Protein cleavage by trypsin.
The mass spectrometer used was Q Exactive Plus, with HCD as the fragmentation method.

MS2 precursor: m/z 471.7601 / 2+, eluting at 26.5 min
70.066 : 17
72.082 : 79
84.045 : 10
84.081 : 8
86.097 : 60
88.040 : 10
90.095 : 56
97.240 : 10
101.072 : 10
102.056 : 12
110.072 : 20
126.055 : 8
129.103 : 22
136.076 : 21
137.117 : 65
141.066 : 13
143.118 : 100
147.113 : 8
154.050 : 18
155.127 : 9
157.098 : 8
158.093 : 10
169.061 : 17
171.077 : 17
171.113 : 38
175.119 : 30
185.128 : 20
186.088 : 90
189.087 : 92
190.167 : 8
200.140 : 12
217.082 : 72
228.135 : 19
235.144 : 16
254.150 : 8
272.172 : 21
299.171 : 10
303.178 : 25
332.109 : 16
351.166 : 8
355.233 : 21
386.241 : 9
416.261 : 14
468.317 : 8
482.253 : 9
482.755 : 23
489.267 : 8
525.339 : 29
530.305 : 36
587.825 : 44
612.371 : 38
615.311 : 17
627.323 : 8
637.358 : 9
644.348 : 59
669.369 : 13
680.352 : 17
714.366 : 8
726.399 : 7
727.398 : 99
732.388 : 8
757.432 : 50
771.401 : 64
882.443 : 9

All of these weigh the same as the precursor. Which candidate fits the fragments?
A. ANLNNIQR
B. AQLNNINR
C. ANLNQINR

A; ANLNNIQR. The b and y ion matches total 8 for A, 1 for B and 6 for C.

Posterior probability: 99%
Peaks accounted for: 186.088 (b2); 86.097 (L/I immonium); 644.348 (y5); 757.432 (y6); 530.305 (y4); 175.119 (y1); 303.178 (y2); 169.061 (b2-NH3); 416.261 (y3); 299.171 (b3); 158.093 (a2); 84.045 (Q-NH3 immonium); 101.072 (Q immonium); 627.323 (y5-NH3)
Likely also present: AVGVDNPAAK, 2+, precursor 471.26. Ions: 147.113 (y1); 171.113 (b2); 228.135 (b3); 386.241 (y4); 615.311 (y6); 771.401 (y8)